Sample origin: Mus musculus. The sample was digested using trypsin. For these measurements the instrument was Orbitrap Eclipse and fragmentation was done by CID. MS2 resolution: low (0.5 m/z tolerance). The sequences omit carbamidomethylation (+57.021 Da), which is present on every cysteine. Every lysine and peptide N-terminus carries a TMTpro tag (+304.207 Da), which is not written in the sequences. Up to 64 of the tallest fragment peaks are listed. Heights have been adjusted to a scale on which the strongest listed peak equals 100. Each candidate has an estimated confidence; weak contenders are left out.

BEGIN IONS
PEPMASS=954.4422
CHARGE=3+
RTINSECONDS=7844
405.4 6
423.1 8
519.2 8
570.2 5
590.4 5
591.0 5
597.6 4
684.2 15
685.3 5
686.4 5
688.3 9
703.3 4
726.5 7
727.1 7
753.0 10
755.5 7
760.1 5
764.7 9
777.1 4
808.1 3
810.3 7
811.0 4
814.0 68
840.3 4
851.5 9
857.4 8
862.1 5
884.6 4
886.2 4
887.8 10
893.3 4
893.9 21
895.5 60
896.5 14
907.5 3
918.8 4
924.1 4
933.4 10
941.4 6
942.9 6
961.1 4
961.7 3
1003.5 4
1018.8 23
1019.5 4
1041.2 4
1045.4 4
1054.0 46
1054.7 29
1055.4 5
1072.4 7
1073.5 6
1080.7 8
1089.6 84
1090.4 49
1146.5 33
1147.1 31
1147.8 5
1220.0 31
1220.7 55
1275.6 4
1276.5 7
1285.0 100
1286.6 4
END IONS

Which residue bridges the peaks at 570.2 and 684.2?
The spacing comes out at 114.0. That corresponds to asparagine (N), residue mass 114.0.

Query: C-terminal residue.
Phenylalanine, F.

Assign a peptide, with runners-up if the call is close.
FTLDCTHPVEDGIMDAANFEQF (confidence 99%)

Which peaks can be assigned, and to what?
y3 (423.1), y4 (570.2), y5 (684.2), y5 iso1 (685.3), b9 2+ (688.3), b10 2+ (753.0), y6 (755.5), b13 2+ (895.5), b15 2+ (1018.8), y18 2+ (1041.2), b16 2+ (1054.0), y9-NH3 (1055.4), y9 (1072.4), b17 2+ (1089.6), b18 2+ (1146.5), b19 2+ (1220.0), b8 (1276.5), b20 2+ (1285.0)

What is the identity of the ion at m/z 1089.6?
The m/z 1089.6 peak is b17 2+, meaning the first 17 residues (FTLDCTHPVEDGIMDAA), charge 2+.

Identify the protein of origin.
Large ribosomal subunit protein eL22 (Rpl22, P67984), residues 21 to 42.

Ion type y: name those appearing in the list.
y3, y4, y5, y6, y9 and y18.

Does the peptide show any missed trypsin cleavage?
There are none.